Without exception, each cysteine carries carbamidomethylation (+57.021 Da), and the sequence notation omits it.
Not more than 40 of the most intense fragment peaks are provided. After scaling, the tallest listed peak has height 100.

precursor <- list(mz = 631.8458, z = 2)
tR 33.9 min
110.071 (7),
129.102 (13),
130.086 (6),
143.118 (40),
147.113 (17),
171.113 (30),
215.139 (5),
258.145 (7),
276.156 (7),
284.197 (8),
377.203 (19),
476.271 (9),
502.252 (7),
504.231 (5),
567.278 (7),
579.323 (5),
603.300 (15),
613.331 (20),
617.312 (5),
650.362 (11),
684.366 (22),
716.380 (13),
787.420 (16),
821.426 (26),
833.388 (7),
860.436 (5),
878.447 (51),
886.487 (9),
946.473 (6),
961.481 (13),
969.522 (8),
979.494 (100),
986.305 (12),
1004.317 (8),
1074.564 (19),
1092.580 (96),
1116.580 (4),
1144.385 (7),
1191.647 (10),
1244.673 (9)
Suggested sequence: AVLTGHAHVTEK
Confidence: 99%
Error: -0.7 ppm
Matched intensity: 86%
Cleavages seen: 11 of 11
Observed mass: 1261.677 Da
Peak annotations: 110.071 Imm-H, 129.102 y1-H2O, 130.086 y1-NH3, 143.118 a2, 147.113 y1, 171.113 b2, 215.139 LT internal, 258.145 y2-H2O, 276.156 y2, 284.197 b3, 377.203 y3, 476.271 y4, 579.323 b6, 613.331 y5, 650.362 b7, 684.366 y6, 787.420 b8, 821.426 y7, 860.436 y8-H2O, 878.447 y8, 886.487 b9, 961.481 y9-H2O, 969.522 b10-H2O, 979.494 y9, 1074.564 y10-H2O, 1092.580 y10, 1116.580 b11, 1191.647 y11

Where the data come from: Digestion was done with trypsin. Data acquired on Orbitrap Exploris 480.